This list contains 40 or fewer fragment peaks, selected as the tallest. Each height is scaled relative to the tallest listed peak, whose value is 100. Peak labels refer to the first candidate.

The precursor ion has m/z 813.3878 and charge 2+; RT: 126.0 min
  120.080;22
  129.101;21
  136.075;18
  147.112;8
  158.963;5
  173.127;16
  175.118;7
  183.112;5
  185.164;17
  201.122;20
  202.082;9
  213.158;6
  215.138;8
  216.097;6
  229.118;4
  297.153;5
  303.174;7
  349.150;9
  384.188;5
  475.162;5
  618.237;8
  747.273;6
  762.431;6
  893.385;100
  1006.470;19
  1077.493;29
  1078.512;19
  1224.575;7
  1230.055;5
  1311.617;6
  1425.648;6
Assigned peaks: 147.112 [y1 +K], 893.385 [y7], 1006.470 [y8 +L], 1224.575 [y10 +FA], 1425.648 [y12 +NS], 201.122 [b2 +VT], 129.101 [y1-18], 183.112 [b2-18], 297.153 [b3-18], 384.188 [b4-18], 173.127 [a2], 202.082 [int. NS], 216.097 [int. TN], 349.150 [int. NSF], 618.237 [int. PFEED], 120.080 [immonium F]
Candidate sequences:
* VTNSFALPFEEDEK, probability 99%
PTMs: none; Formula: C73H108N16O26; Precursor error: -0.6 ppm; Protein match: 26S proteasome regulatory subunit RPN8 (RPN8, Q08723); Location: 48-61; Species: Saccharomyces cerevisiae

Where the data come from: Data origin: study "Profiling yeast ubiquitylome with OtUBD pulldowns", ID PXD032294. Origin (species): Saccharomyces cerevisiae. Sample conditions: material: whole cell lysate, affinity pulldown eluate; medium: YPD; time: mid-exponential phase. Enzyme: trypsin. Measured on Q Exactive.